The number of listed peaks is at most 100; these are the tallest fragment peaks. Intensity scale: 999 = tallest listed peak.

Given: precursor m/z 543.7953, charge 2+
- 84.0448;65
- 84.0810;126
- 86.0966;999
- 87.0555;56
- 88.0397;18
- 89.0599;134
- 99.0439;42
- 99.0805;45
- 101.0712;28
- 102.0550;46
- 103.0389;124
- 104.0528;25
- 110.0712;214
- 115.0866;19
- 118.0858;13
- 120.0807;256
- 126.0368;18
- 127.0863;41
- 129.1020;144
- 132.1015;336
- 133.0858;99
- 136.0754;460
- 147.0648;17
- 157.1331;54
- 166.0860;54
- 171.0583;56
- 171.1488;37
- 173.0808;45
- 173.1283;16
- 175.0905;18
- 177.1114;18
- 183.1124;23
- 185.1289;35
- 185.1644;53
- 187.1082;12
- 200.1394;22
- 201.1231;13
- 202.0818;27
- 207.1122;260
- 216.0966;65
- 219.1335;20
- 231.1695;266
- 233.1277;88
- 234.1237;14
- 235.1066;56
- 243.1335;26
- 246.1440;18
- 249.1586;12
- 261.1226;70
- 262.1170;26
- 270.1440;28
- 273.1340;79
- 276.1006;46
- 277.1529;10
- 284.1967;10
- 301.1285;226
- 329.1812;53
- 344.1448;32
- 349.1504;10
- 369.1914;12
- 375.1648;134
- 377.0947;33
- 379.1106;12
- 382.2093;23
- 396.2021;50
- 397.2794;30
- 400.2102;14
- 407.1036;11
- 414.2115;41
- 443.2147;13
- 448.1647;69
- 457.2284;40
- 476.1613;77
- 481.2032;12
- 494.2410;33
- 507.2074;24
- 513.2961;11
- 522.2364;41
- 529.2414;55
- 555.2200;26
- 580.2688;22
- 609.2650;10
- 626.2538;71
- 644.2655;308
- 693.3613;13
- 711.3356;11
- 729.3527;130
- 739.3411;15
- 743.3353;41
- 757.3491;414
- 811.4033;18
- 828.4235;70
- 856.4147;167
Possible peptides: {"HYIDDLVVI": "99%"}
Modified residues: none; Chemical formula: C51H79N11O15; Calculated monoisotopic mass: 1085.5757 Da; Error: +0.3 ppm; Matched intensity: 56%; Backbone bonds with an ion: 7 of 8; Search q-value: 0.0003; Observed mass: 1085.576 Da; Order not fixed by the main ion series: H1-Y2
Ions assigned:
86.10  imm. L/I
88.04  imm. D
110.07  imm. H
132.10  y1+
136.08  imm. Y
231.17  y2+
249.16  internal YI-CO
273.13  a2+
277.15  internal YI
301.13  b2+
344.14  internal IDD
396.20  b3-H2O+
414.21  b3+
443.21  internal DDLV
457.23  internal IDDL
507.21  internal YIDD
529.24  b4+
626.25  b5-H2O+
644.27  b5+
729.35  a6+
739.34  b6-H2O+
757.35  b6+
828.42  a7+
856.41  b7+

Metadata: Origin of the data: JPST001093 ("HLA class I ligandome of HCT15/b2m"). This sample is of Homo sapiens origin. Note that the peptides were measured with no protease digestion. MS/MS acquired on Q Exactive.